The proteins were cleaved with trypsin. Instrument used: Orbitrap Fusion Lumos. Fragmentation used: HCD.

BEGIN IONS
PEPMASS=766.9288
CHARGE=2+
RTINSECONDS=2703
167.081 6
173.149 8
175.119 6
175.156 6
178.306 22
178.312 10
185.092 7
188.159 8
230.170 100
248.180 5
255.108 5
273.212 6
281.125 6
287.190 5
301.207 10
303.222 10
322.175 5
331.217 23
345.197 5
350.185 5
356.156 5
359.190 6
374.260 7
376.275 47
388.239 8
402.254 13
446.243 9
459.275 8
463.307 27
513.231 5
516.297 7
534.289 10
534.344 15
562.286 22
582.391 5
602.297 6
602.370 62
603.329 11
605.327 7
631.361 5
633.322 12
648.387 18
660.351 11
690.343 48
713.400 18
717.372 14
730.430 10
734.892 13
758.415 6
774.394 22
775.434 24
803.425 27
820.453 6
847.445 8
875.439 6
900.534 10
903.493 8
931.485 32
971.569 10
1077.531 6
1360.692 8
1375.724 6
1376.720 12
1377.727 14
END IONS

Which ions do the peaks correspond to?
ion	m/z
y1	376.275
y3	602.370
y4	730.430
y6	900.534
y7	971.569
b1	331.217
b2	402.254
b3	562.286
b4	633.322
b5	690.343
b6	803.425
b7	931.485
y4-17	713.400
a1	303.222
a2	374.260
a3	534.289
a4	605.327
a6	775.434
a7	903.493
precursor-17^2	758.415
tag ion	230.170

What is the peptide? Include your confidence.
(+229.16)-TAC(+57.02)AGIQPEK(+229.16) (confidence 99%)

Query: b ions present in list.
b1, b2, b3, b4, b5, b6 and b7.